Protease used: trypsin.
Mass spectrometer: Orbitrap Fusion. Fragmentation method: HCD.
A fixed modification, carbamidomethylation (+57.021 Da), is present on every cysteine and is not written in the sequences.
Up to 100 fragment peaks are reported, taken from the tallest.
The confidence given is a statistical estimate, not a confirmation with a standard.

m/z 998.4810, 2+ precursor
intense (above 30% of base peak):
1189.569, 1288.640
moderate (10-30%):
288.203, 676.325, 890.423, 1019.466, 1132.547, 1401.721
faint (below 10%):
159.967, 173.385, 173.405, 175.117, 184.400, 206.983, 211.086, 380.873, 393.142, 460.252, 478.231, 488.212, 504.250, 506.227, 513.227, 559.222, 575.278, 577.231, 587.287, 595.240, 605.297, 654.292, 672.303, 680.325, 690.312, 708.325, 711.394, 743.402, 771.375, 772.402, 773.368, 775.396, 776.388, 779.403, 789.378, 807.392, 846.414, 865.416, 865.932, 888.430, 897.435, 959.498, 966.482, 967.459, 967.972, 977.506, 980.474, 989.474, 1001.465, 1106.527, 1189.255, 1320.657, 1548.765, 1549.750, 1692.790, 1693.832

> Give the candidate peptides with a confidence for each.
1. TTTGSM(ox)IVGLEDVTDGDIR, probability 99%

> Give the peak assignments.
[(175.12, "y1"), (288.20, "y2"), (393.14, "internal-TGSM(ox)"), (460.25, "y4"), (575.28, "y5"), (577.23, "b6-H2O"), (595.24, "b6"), (676.33, "y6"), (680.33, "a7"), (690.31, "b7-H2O"), (708.33, "b7"), (775.40, "y7"), (779.40, "a8"), (789.38, "b8-H2O"), (807.39, "b8"), (888.43, "y17-H2O++"), (890.42, "y8"), (897.44, "y17++"), (959.50, "b10-H2O"), (966.48, "prec-CH4SO++"), (977.51, "b10"), (989.47, "prec-H2O++"), (1001.47, "y9-H2O"), (1019.47, "y9"), (1132.55, "y10"), (1189.57, "y11"), (1288.64, "y12"), (1401.72, "y13"), (1548.77, "y14")]

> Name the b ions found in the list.
b6, b7, b8 and b10.

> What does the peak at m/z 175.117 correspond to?
m/z 175.117: y1, the last residue (R), charge 1+.

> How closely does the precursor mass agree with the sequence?
Calculated m/z: 998.4806; error: +0.4 ppm.